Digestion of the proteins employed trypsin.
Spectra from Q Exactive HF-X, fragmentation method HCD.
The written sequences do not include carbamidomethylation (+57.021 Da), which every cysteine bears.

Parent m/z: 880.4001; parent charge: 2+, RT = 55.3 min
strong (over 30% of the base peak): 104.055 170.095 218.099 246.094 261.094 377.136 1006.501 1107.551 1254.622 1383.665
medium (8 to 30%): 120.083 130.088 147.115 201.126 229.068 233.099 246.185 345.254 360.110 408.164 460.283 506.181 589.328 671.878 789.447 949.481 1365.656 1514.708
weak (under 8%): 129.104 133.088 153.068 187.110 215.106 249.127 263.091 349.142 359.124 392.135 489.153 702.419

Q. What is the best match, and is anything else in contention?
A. NMMEFTGCSIEDVVK [0.99]

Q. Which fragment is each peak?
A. y1+ at 147.115 | y2+ at 246.185 | y3+ at 345.254 | y4+ at 460.283 | y5+ at 589.328 | y6+ at 702.419 | y7+ at 789.447 | y8+ at 949.481 | y9+ at 1006.501 | y10+ at 1107.551 | y11+ at 1254.622 | y12+ at 1383.665 | y13+ at 1514.708 | b2+ at 246.094 | b3+ at 377.136 | b4+ at 506.181 | y1-H2O+ at 129.104 | y1-NH3+ at 130.088 | y12-H2O+ at 1365.656 | b2-NH3+ at 229.068 | b3-H2O+ at 359.124 | b3-NH3+ at 360.110 | b4-NH3+ at 489.153 | a2+ at 218.099 | a3+ at 349.142 | int DV-CO at 187.110 | int SI at 201.126 | int DV at 215.106 | int ME-CO at 233.099 | int FT at 249.127 | int ME at 261.094 | int MM at 263.091 | int MME at 392.135 | int MEF at 408.164 | imm(M) at 104.055 | imm(F) at 120.083

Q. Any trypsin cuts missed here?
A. No missed cleavages.

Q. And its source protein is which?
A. N-acetylglucosamine-6-phosphate deacetylase (nagA, A0A2R7ZXS8, Carnobacterium divergens), residues 317 to 331.